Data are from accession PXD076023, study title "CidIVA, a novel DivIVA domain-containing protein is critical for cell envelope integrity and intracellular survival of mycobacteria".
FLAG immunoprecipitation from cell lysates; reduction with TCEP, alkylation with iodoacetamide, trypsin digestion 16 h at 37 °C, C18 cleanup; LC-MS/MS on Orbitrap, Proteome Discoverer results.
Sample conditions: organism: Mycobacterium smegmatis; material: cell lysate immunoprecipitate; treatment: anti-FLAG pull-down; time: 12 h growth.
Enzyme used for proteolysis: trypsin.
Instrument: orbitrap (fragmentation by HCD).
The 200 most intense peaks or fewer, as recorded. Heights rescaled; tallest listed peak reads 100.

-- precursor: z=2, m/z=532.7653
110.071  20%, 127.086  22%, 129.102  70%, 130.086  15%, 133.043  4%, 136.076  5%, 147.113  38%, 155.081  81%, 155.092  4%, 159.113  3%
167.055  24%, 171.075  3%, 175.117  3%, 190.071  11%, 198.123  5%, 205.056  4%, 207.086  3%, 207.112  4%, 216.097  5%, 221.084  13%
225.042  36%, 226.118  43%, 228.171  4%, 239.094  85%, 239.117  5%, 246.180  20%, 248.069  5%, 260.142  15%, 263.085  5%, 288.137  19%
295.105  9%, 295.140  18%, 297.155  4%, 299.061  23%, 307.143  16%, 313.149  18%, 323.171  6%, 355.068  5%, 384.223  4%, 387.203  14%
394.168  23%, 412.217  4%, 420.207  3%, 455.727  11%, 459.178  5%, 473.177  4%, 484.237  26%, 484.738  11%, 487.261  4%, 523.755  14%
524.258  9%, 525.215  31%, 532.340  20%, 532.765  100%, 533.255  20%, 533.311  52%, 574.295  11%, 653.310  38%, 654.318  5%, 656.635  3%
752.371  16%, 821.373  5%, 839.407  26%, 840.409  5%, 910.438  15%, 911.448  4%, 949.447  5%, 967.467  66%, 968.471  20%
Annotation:
127.086	a2+
129.102	y1-H2O+
130.086	y1-NH3+
133.043	Imm-C(cam)
147.113	y1+
155.081	b2+
198.123	a3+
216.097	int GAS
226.118	b3+
228.171	int VK
248.069	int SC(cam)
260.142	int KM
295.140	b4-H2O+
307.143	y2+
313.149	b4+
384.223	a5+
394.168	y3+
412.217	b5+
420.207	y7++
455.727	y8++
484.237	y9++
484.738	y9++ isotope
523.755	p-H2O++
524.258	p-H2O++ isotope
525.215	y4+
532.765	p++
653.310	y5+
654.318	y5+ isotope
752.371	y6+
839.407	y7+
840.409	y7+ isotope
910.438	y8+
911.448	y8+ isotope
949.447	y9-H2O+
967.467	y9+
968.471	y9+ isotope
Ranked matches:
#1 PGASVKMSC(cam)K, almost certain
Modifications: carbamidomethylation on C9; Error: +0.6 ppm; Bond coverage: 9 of 9; Observed mass: 1063.516 Da; Residues whose order the peaks leave open: none